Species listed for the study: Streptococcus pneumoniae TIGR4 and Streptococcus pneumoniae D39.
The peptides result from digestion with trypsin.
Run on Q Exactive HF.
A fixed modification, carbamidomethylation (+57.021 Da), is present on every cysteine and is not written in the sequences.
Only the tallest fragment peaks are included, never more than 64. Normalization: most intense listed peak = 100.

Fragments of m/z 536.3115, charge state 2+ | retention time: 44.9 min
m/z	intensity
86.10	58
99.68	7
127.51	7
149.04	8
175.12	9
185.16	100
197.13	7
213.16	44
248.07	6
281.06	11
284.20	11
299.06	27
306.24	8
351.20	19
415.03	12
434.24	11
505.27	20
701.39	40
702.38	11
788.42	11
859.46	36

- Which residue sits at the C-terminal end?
  Arginine, written R.

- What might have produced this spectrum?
  VIASPVAGTTR
Match probability: 0.99
Other possibilities: none close

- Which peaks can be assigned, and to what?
  86.10 -> imm(L/I) | 175.12 -> y1 | 213.16 -> b2 | 284.20 -> b3 | 351.20 -> y7 2+ | 434.24 -> y4 | 505.27 -> y5 | 701.39 -> y7 | 788.42 -> y8 | 859.46 -> y9

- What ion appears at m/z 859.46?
  mz=859.46; ion=y9; description=the last 9 residues (ASPVAGTTR), charge 1+

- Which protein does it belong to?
  GTPase Der (der, Q04J64, Streptococcus pneumoniae), residues 200 to 210.

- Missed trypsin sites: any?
  No, none.